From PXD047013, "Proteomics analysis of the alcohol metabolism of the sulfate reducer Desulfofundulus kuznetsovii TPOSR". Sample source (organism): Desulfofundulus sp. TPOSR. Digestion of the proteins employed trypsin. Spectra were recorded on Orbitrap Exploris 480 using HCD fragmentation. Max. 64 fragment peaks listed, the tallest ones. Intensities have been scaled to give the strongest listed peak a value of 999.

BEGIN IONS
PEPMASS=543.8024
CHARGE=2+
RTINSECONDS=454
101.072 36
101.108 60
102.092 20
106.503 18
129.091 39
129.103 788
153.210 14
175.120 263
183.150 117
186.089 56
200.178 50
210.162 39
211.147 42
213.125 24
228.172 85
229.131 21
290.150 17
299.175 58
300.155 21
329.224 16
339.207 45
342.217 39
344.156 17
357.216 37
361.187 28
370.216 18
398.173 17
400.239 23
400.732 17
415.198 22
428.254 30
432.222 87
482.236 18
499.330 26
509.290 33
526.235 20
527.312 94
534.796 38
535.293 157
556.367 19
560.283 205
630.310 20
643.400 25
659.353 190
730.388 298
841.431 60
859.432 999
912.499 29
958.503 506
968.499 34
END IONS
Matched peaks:
175.120,y1 +R
290.150,y2 +D
361.187,y3 +A
432.222,y4 +A
560.283,y5 +Q
659.353,y6 +V
730.388,y7 +A
859.432,y8 +E
958.503,y9 +V
228.172,b2 +KV
357.216,b3 +E
428.254,b4 +A
344.156,y3-NH3
415.198,y4-NH3
841.431,y8-H2O
210.162,b2-H2O
211.147,b2-NH3
339.207,b3-H2O
101.108,a1
200.178,a2
329.224,a3
534.796,prec-H2O²⁺
535.293,prec-NH3²⁺
299.175,int(AVQ)
300.155,int(VEA)
101.072,Q immonium
Candidates:
  KVEAVQAADR [0.99]
Modified residues: none
Formula: C45H79N15O16
Monoisotopic mass: 1085.5829 Da
Precursor error: +6.7 ppm
Intensity explained: 69%
Order not shown by the fragments: none